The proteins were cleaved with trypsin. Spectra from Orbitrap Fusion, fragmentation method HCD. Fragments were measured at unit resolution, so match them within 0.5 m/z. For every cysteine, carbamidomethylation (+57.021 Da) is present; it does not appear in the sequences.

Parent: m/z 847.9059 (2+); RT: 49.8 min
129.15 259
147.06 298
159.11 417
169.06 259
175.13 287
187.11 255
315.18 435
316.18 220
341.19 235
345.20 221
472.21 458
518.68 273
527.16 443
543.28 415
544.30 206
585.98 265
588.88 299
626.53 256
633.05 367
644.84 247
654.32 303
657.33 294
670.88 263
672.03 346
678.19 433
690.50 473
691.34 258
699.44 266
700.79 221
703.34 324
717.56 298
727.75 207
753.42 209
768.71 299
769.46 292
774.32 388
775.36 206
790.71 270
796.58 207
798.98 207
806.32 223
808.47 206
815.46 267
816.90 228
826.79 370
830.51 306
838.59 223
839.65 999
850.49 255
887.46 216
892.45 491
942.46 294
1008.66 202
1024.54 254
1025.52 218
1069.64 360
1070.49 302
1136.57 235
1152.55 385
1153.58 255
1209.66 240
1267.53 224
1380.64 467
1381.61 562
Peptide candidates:
1. DAEGLGQHLACPGVDR, 0.90
Modifications: only the fixed ones; Chemical formula: C69H111N23O25S; Precursor error: +7.7 ppm; Intensity explained: 26%; Observed mass: 1693.797 Da; Order taken from the database: D1-A2, G4-L5, C11-D15
Peak labels:
  175.13 y1+
  703.34 y6+
  774.32 y7+
  887.46 y8+
  1024.54 y9+
  1152.55 y10+
  1209.66 y11+
  690.50 y13++
  187.11 b2+
  808.47 b8+
  169.06 b2-H2O+
  654.32 b7-NH3+
  159.11 a2+
  345.20 a4+
  543.28 y5+ or b6+
  775.36 y7+ isotope
  1153.58 y10+ isotope